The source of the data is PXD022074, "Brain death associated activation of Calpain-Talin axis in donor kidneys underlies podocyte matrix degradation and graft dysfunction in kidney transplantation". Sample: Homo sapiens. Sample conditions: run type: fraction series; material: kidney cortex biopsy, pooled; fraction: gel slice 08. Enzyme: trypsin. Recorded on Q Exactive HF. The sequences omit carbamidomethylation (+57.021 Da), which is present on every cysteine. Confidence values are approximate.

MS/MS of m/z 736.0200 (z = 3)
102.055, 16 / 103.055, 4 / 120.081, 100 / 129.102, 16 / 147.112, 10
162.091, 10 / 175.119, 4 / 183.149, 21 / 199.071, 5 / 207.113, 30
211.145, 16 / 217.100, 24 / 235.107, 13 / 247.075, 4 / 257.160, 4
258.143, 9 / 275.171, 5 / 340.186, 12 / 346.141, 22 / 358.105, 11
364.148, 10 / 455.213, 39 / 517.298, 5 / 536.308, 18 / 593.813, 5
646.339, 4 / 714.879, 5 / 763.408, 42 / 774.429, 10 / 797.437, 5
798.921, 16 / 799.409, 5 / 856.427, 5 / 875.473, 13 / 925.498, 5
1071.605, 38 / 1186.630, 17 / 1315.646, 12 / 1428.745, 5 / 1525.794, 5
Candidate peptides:
#1 FSEMDAPLEDPVTKEEIQK | fairly high, 90%
Error: -5.9 ppm; Explained intensity: 90%; Protein match: V-type proton ATPase 116 kDa subunit a 4 (ATP6V0A4, Q9HBG4); Location: 201-219; Taxon: Homo sapiens; Observed mass: 2205.038 Da; Stretches of unproven order: F1-S2, L8-E9, P11-V12, E16-I17
Peak labels: 102.055 is imm E | 120.081 is imm F | 129.102 is y1-H2O | 147.112 is y1 | 183.149 is internal PL-CO | 207.113 is a2 | 211.145 is internal PL | 217.100 is b2-H2O | 235.107 is b2 | 247.075 is internal MD | 257.160 is y2-H2O | 258.143 is y2-NH3 | 275.171 is y2 | 340.186 is internal PLE | 346.141 is b3-H2O | 364.148 is b3 | 455.213 is internal PLED | 517.298 is y4 | 536.308 is y9^2 | 593.813 is y10^2 | 646.339 is y5 | 714.879 is y12^2 | 763.408 is y13^2 | 774.429 is y6 | 798.921 is y14^2 | 856.427 is y15^2 | 875.473 is y7 | 1071.605 is y9 | 1186.630 is y10 | 1428.745 is y12 | 1525.794 is y13